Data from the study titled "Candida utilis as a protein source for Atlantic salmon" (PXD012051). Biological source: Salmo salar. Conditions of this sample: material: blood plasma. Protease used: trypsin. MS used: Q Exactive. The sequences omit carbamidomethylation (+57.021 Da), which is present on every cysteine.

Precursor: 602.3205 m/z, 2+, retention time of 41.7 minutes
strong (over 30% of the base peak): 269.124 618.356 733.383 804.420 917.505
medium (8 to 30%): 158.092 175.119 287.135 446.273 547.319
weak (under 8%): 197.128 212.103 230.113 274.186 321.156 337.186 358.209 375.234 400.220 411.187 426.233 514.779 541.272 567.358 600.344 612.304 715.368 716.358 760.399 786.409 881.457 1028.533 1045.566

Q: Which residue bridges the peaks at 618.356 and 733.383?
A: The observed gap, 115.027, agrees with the residue mass of aspartate (D), 115.027.

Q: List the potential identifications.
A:
1. GTQLADATATVR	99%

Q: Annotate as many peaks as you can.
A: {"158.09": "y1-17", "175.12": "y1", "212.10": "internal TQ-18", "230.11": "internal TQ", "269.12": "b3-18", "274.19": "y2", "287.14": "b3", "358.21": "y3-17", "375.23": "y3", "400.22": "b4", "446.27": "y4", "547.32": "y5", "600.34": "y6-18", "618.36": "y6", "715.37": "y7-18", "716.36": "y7-17", "733.38": "y7", "786.41": "y8-18", "804.42": "y8", "917.51": "y9", "1028.53": "y10-17", "1045.57": "y10"}

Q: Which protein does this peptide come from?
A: Apolipoprotein A-I isoform X1 (LOC100136573, A0A1S3NQ06), residues 92 to 103 (other genes whose proteins hold it: 1).

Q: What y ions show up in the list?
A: y1, y2, y3, y4, y5, y6, y7, y8, y9 and y10.